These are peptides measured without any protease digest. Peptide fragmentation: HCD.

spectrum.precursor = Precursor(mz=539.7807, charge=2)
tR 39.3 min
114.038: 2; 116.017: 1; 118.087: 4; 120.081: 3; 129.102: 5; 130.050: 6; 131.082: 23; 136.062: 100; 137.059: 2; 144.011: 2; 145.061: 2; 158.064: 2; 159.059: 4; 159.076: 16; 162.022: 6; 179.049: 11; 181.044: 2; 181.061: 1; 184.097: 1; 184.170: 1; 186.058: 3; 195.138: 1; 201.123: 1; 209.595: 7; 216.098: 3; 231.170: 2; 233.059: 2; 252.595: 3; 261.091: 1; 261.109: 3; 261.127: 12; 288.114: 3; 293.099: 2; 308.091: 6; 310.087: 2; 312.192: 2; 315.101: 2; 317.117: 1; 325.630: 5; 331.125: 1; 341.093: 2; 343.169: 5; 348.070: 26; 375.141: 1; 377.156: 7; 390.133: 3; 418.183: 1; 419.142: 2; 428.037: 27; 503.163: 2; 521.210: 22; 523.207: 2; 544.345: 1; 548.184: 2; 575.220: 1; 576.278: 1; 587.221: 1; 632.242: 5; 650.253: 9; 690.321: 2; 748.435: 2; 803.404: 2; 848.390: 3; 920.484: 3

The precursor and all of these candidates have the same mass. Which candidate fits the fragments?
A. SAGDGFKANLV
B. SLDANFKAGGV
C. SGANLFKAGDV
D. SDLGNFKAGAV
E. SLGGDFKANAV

Option A, SAGDGFKANLV. The matched b and y ions number 9 for A, 2 for B, 3 for C, 1 for D and 2 for E.

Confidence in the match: confident, 99%
Annotation: 118.09 is y1 +V, 231.17 is y2 +L, 544.35 is y5 +KAN, 748.44 is y7 +GF, 920.48 is y9 +GD, 159.08 is b2 +SA, 216.10 is b3 +G, 331.13 is b4 +D, 848.39 is b9, 131.08 is a2, 120.08 is Imm-F